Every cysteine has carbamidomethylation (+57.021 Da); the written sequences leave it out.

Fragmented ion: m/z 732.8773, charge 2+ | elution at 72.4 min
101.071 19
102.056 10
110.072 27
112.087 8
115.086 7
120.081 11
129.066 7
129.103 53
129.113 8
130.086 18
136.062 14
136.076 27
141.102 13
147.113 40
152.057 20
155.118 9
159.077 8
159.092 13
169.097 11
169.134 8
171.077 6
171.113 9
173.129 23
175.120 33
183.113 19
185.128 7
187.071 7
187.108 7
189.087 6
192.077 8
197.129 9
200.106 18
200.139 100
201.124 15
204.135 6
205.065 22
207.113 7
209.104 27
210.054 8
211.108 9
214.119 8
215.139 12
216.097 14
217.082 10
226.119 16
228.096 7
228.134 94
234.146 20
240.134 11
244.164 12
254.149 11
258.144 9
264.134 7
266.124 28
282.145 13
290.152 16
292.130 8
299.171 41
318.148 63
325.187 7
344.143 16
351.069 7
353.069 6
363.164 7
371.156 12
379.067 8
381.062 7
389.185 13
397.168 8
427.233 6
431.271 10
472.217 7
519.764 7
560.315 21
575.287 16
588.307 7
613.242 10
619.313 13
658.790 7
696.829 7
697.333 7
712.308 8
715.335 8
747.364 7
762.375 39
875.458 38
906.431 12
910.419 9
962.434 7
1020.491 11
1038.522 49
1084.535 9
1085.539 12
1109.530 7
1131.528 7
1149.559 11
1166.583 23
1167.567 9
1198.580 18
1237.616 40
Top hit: NLAQYLSDEQRK (prob. 0.99)
PTMs: none
Theoretical neutral mass: 1463.7369 Da
Mass error: +2.2 ppm
Matched intensity: 45%
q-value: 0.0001
Measured neutral mass: 1463.740 Da
Annotation: {"101.071": "Q immonium", "102.056": "E immonium", "112.087": "R-NH3 immonium", "129.103": "y(1)-H2O", "129.113": "R immonium", "130.086": "y(1)-NH3", "136.076": "Y immonium", "147.113": "y(1)", "200.139": "a(2)", "211.108": "b(2)-NH3", "228.134": "b(2)", "282.145": "b(3)-NH3", "299.171": "b(3)", "363.164": "internal AQY", "427.233": "b(4)", "431.271": "y(3)", "519.764": "y(8)^2+", "560.315": "y(4)", "575.287": "y(9)-NH3^2+", "619.313": "y(10)^2+", "762.375": "y(6)", "875.458": "y(7)", "1038.522": "y(8)", "1149.559": "y(9)-NH3", "1166.583": "y(9)", "1237.616": "y(10)"}

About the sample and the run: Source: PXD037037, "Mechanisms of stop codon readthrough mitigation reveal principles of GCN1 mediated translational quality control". Species in the dataset: Caenorhabditis elegans and Homo sapiens. The digestion used trypsin. Which instrument and fragmentation? Q Exactive HF and HCD.